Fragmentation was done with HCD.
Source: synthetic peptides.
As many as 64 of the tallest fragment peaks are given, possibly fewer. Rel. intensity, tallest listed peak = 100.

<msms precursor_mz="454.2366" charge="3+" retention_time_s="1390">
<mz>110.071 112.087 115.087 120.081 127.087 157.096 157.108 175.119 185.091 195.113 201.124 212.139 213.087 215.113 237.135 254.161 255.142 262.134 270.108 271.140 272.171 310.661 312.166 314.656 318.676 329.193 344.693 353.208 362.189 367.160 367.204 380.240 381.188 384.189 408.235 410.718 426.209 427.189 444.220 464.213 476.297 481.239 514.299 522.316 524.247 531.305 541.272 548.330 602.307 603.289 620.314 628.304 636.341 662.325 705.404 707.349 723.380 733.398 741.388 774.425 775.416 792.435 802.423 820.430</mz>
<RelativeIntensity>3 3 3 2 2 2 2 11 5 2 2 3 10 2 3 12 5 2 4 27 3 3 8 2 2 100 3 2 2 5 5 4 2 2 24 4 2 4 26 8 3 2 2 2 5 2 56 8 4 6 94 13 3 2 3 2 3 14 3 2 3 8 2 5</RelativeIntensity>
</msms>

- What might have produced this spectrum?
  RPPGPDLSPDGPR, 0.99

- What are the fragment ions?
  112.087: imm. R-NH3; 157.096: internal SP-CO; 157.108: y1-H2O; 175.119: y1; 185.091: internal SP; 195.113: internal PP; 201.124: internal LS; 213.087: internal PD; 237.135: b2-NH3; 254.161: b2; 255.142: y2-NH3; 262.134: y5-H2O++; 270.108: internal GPD; 271.140: y5++; 272.171: y2; 310.661: b6++; 312.166: y3-NH3; 314.656: y6++; 329.193: y3; 362.189: y7-H2O++; 367.160: internal PGPD; 367.204: b7++; 380.240: a4; 408.235: b4; 410.718: b8++; 426.209: y4-H2O; 427.189: y4-NH3; 444.220: y4; 464.213: internal PPGPD; 524.247: y5-NH3; 541.272: y5; 602.307: b6-H2O; 603.289: b6-NH3; 620.314: b6; 628.304: y6; 705.404: a7; 723.380: y7-H2O; 733.398: b7; 741.388: y7; 792.435: a8; 802.423: b8-H2O; 820.430: b8

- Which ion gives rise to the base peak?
  m/z 329.193 = y3; the last 3 residues (GPR), charge 1+.

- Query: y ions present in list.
  y1, y2, y3, y4, y5, y6 and y7.